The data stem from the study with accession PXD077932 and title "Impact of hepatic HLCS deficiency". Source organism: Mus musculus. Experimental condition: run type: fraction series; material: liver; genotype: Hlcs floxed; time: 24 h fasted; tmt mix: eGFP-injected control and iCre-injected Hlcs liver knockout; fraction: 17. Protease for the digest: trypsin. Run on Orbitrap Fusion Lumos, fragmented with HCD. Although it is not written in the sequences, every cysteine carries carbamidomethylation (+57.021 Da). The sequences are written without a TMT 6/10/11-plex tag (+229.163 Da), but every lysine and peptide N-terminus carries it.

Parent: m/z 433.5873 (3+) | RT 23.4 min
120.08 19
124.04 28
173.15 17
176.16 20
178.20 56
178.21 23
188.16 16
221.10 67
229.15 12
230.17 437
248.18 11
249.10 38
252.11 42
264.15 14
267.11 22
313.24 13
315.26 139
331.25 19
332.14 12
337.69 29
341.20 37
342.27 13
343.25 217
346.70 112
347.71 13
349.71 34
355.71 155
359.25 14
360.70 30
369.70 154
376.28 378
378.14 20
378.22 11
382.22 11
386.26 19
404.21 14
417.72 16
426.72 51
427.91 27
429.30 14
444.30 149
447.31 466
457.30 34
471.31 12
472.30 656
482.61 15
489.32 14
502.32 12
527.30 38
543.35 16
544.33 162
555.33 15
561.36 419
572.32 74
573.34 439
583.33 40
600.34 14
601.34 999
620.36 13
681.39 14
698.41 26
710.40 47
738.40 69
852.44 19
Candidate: IEEHNAK (very high)
PTMs: only the fixed ones
Molecular formula: C51[13C]8H97N13[15N]2O17
Monoisotopic mass: 1297.7396 Da
Precursor error: +0.4 ppm
Cleavages seen: 6 of 6
Source protein: Ketohexokinase (Khk, P97328)
Protein positions: 153-159
Species: Mus musculus
Fragment matches: 230.17 whole tag; 249.10 EH-H2O internal; 252.11 HN internal; 267.11 EH internal; 315.26 a1; 341.20 y4-NH3++; 343.25 b1; 349.71 y4++; 359.25 y1-NH3; 360.70 b4-H2O++; 369.70 b4++; 376.28 y1; 417.72 b5-H2O++; 426.72 b5++; 427.91 parent-NH3+++; 429.30 y2-H2O; 444.30 a2; 447.31 y2; 472.30 b2; 543.35 y3-H2O; 544.33 y3-NH3; 561.36 y3; 573.34 a3; 583.33 b3-H2O; 601.34 b3; 681.39 y4-NH3; 698.41 y4; 710.40 a4; 738.40 b4; 852.44 b5